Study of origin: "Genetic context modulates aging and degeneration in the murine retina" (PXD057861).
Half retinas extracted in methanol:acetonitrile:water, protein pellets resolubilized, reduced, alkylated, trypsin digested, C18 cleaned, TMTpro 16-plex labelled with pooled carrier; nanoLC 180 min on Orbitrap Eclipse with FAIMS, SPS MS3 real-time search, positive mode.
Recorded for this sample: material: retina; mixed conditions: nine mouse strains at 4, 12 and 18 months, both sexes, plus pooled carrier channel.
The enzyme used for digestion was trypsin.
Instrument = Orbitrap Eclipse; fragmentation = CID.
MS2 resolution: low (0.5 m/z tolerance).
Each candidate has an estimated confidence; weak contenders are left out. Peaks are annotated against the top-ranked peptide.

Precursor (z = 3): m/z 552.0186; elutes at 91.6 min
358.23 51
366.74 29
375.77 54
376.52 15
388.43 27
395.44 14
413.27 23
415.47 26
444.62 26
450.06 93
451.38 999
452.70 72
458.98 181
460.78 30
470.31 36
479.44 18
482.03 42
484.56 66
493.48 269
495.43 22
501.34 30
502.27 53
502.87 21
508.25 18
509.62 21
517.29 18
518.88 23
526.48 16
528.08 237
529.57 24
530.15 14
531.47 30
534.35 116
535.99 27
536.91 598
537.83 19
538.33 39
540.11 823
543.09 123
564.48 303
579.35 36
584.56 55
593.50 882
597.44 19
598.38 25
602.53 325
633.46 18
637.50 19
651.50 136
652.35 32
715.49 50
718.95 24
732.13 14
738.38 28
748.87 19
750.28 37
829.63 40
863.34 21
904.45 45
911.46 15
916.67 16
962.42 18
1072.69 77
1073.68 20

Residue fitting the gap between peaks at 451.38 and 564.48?
A gap of 113.10 fits leucine or isoleucine (L/I), residue mass 113.08.

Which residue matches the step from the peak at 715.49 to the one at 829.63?
Gap of 114.14 observed, consistent with residue mass 114.04 for asparagine (N).

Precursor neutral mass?
Subtract 1.00728 from the m/z and multiply the result by 3: 1653.034 Da.

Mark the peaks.
m/z 451.38: y1
m/z 564.48: y2
m/z 651.50: y3
m/z 413.27: y5++
m/z 470.31: y6++
m/z 531.47: b2
m/z 715.49: b4
m/z 829.63: b5
m/z 415.47: b5++
m/z 916.67: b6
m/z 458.98: b6++
m/z 584.56: b3-H2O
m/z 450.06: b6-H2O++
m/z 493.48: b7-H2O++
m/z 1072.69: b8-H2O
m/z 536.91: b8-H2O++
m/z 593.50: b9-H2O++
m/z 602.53: b9++ or b3
m/z 652.35: y3 isotope

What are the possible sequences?
(+304.21)-ILAINSSSLK(+304.21)
Chance of being right: 0.99
Close rivals: -

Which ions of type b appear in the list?
b2, b4, b5 and b6.

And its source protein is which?
Glutamate receptor-interacting protein 1 (Grip1, Q925T6), residues 719 to 728.